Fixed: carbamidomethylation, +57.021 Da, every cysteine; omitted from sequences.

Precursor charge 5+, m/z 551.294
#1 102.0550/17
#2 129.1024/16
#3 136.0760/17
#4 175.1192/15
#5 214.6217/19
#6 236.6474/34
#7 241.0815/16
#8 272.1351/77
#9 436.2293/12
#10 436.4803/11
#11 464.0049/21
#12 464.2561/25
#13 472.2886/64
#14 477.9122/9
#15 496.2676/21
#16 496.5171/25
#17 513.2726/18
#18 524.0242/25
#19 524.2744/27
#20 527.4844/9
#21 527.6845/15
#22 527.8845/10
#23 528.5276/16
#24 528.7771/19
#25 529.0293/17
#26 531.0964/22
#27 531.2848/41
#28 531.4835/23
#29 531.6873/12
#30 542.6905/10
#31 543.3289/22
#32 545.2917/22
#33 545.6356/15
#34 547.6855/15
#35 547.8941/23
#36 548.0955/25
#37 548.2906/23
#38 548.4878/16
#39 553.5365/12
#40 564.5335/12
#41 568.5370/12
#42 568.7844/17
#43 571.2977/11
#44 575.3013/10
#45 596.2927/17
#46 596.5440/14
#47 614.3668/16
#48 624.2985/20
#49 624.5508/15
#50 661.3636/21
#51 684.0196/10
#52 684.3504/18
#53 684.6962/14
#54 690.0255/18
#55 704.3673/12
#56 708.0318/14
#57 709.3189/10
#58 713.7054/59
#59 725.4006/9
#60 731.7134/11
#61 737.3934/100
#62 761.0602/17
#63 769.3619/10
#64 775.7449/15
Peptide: RRDDAPRPGQPGQGPRPAGTAAAPVRT (prob. 90%)
Mods: none; Formula: C114H190N44O36; Theoretical neutral mass: 2751.4389 Da; Backbone bonds with an ion: 9 of 26; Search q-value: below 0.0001; Measured neutral mass: 2751.434 Da; Residues whose order the peaks leave open: R1-D3, A5-Q10, P11-G12, G14-T20, P24-T27
Annotated peaks: 102.0550 y1-H2O | 214.6217 b3^2 | 236.6474 y4^2 | 272.1351 b4^2 | 472.2886 y4 | 477.9122 b13^3 | 543.3289 y5 | 547.6855 parent-H2O^5 | 547.8941 parent-NH3^5 | 548.0955 parent-NH3^5 13C | 575.3013 b10^2 | 596.2927 b5-H2O | 614.3668 y6 | 661.3636 y14^2 | 690.0255 b20^3 | 713.7054 b21^3 | 725.4006 y15^2 | 761.0602 b23^3 | 775.7449 y24^3

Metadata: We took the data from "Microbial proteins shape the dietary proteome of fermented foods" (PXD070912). Experimental condition: material: tempeh; extract: SDS lysate, S-Trap tryptic peptides. Digested with trypsin. Run on Orbitrap Exploris 480, fragmented with HCD.